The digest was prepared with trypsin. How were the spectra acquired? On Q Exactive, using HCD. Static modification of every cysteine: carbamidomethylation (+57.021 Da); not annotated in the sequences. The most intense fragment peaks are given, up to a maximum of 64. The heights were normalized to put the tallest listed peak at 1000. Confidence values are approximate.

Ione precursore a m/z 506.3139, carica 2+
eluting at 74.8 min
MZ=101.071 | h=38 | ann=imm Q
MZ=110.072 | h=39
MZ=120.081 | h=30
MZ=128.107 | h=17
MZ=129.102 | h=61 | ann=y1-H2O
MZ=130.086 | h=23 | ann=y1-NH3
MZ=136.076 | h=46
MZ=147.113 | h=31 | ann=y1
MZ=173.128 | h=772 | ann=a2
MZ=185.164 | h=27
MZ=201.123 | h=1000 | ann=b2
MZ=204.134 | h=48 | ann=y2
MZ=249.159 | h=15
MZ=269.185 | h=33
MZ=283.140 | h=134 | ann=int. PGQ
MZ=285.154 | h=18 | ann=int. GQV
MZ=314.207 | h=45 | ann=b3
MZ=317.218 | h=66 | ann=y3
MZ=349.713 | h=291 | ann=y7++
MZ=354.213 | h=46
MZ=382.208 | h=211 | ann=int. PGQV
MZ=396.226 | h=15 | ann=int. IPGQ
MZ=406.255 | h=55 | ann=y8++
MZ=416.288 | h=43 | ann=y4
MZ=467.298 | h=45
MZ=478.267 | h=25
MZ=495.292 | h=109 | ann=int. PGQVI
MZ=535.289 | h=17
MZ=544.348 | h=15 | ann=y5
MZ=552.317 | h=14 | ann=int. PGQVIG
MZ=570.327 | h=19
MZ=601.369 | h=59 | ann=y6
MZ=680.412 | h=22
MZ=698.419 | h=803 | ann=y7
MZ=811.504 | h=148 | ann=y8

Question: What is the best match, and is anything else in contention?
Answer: TVIPGQVIGK (confidence 99%)

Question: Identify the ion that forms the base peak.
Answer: Identity of m/z 201.123: b2 - the first 2 residues (TV), charge 1+.

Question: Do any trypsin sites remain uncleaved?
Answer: Zero.

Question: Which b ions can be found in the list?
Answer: b2 and b3.

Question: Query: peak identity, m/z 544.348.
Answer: m/z 544.348 represents y5, namely the last 5 residues (QVIGK), charge 1+.